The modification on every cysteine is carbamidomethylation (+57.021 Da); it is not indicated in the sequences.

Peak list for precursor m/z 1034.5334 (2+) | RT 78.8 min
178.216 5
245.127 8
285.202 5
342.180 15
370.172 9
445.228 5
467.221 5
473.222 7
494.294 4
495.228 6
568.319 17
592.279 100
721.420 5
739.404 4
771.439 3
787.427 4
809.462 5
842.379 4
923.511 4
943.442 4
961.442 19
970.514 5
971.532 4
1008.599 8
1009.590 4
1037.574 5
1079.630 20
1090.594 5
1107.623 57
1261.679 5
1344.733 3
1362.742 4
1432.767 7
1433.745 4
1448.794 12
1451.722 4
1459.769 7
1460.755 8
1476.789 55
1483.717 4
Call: RKPADLQNLAPGTNPPFMT, probability 0.99
Molecular formula: C91H146N26O27S
Intensity explained: 82%
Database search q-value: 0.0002
Protein's organism: Homo sapiens
Observed mass: 2067.052 Da
Termini: one end was not made by the enzyme
Stretches of unproven order: R1-K2, P3-D5, L6-Q7, L9-A10, P11-T13, P16-T19
Labelled peaks: 245.127 internal PF; 285.202 b2; 342.180 internal PPF; 370.172 internal PGTN; 467.221 internal PGTNP; 473.222 internal PPFM; 495.228 y4; 568.319 b5; 592.279 y5; 787.427 b15++; 809.462 b7; 923.511 b8; 943.442 y9-H2O; 961.442 y9; 1079.630 a10; 1090.594 b10-NH3; 1107.623 b10; 1344.733 b13-H2O; 1362.742 b13; 1448.794 a14; 1459.769 b14-NH3; 1476.789 b14; 1483.717 y14-NH3

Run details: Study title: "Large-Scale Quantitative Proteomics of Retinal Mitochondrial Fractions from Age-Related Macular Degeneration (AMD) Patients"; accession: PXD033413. Species of origin: Homo sapiens. Sample details: material: retinal pigment epithelium, organelle-enriched fraction; clinical group: early AMD (Minnesota Grading System stage 2). Protease for the digest: trypsin. Note that the instrument was Orbitrap Fusion Lumos.